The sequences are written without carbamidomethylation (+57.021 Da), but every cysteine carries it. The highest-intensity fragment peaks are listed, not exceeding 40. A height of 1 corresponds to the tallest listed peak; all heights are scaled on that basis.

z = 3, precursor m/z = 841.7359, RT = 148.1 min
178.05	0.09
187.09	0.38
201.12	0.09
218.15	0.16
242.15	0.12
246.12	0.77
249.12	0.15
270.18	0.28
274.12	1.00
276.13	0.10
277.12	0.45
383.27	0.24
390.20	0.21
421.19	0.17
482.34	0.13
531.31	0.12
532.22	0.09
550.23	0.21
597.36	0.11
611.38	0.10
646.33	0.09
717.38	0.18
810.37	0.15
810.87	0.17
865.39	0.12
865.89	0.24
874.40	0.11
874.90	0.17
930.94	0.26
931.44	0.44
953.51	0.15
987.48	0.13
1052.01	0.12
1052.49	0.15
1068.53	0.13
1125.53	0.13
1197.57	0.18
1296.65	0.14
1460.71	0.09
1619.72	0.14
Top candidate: SWFEILQCYVEDHVADEALAK (confidence 0.99)
Modifications: only the fixed ones
Formula: C114H167N27O36S
Share of listed intensity explained: 79%
Backbone bonds with an ion: 13 of 20
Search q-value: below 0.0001
Organism: Nematostella vectensis
Observed mass: 2522.186 Da
Order not fixed by the main ion series: S1-W2, C8-Y9, H13-V14, A15-D16, E17-L19, A20-K21
Assigned peaks: 201.12 -> y2-NH3+, 218.15 -> y2+, 242.15 -> internal-LQ, 246.12 -> a2+, 249.12 -> internal-FE-CO, 274.12 -> b2+, 277.12 -> internal-FE, 390.20 -> internal-FEI, 421.19 -> b3+, 531.31 -> y5+, 532.22 -> b4-H2O+, 550.23 -> b4+, 717.38 -> y7+, 810.37 -> y14++, 810.87 -> y14++ isotope, 865.39 -> y15-H2O++, 865.89 -> y15-NH3++, 874.40 -> y15++, 874.90 -> y15++ isotope, 930.94 -> y16++, 931.44 -> y16++ isotope, 953.51 -> y9+, 987.48 -> y17++, 1052.01 -> y18++, 1068.53 -> y10+, 1125.53 -> y19++, 1197.57 -> y11+, 1296.65 -> y12+, 1619.72 -> y14+

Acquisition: Derived from Nematostella vectensis. Protease used: trypsin. For these measurements the instrument was Q Exactive and fragmentation was done by HCD.